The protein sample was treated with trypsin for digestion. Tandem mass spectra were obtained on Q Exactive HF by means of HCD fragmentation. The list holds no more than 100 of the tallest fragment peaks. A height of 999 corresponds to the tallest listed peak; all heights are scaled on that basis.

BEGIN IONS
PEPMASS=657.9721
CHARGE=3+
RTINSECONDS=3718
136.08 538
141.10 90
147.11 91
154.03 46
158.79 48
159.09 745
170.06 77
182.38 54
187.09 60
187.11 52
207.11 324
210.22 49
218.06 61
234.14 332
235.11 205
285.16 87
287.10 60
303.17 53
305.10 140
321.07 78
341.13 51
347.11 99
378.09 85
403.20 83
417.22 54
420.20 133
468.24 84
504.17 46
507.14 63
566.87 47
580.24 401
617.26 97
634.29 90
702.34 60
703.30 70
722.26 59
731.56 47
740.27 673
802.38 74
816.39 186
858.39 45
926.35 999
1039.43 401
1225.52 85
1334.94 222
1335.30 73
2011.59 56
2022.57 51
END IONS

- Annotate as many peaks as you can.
  136.08	Imm-Y
147.11	y1
159.09	Imm-W
187.11	int. SV
207.11	a2
218.06	int. C(cam)G
234.14	y2
235.11	b2
285.16	int. NGI
287.10	int. DNG
321.07	int. C(cam)C(cam)
378.09	int. C(cam)C(cam)G
420.20	y4
580.24	y5
617.26	b6-17
634.29	b6
722.26	y6-18
740.27	y6
816.39	b8-18
926.35	y7
1039.43	y8
1225.52	y10

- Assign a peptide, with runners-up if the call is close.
  #1 YALDNGISVIWC(cam)C(cam)GESK (prob. 99%)

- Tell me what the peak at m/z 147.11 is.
  m/z 147.11 is y1: the last residue (K), charge 1+.

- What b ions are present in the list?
  b2 and b6.